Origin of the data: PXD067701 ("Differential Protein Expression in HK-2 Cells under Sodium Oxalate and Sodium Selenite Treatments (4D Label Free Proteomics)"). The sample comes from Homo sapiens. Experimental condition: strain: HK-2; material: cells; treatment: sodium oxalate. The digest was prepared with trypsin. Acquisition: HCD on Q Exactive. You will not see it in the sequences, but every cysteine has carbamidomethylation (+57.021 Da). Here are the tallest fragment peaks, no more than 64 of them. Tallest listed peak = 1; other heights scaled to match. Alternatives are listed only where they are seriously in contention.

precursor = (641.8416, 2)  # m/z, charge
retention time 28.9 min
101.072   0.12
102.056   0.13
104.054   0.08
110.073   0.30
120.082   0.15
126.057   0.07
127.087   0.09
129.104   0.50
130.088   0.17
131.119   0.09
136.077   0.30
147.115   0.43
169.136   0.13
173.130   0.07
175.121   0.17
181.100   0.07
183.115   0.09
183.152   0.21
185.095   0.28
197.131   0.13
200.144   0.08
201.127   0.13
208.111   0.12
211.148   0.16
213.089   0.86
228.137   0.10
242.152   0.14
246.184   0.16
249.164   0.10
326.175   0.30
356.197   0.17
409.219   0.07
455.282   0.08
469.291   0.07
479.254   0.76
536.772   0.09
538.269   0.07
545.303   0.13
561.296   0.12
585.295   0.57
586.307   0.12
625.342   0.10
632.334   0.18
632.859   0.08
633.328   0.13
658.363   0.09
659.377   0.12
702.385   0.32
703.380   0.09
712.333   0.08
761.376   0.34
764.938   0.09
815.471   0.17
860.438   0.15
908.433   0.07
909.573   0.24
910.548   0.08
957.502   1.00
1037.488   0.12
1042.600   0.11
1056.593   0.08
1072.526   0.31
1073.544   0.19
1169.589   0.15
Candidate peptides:
  IPDPVEAGEEVK (confidence 99%)
PTMs: none; Molecular formula: C56H91N13O21; Mass error: +18.2 ppm; Share of listed intensity explained: 60%; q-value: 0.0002; Protein's organism: Homo sapiens; Peptide ends: one end was not made by the enzyme; Order not fixed by the main ion series: G8-E10
What each peak is:
957.502	y9
213.089	int(PD)
479.254	y9(2+)
585.295	y11(2+)
129.104	y1-H2O
147.115	y1
761.376	y7
1072.526	y10
326.175	b3
185.095	int(PD-CO)
183.152	a2
632.334	y6
130.088	y1-NH3
246.184	y2
211.148	b2
1169.589	y11
860.438	y8
197.131	int(PV)
169.136	int(PV-CO)
633.328	prec-NH3(2+)
102.056	immonium E
561.296	y5
1037.488	b10
536.772	y10(2+)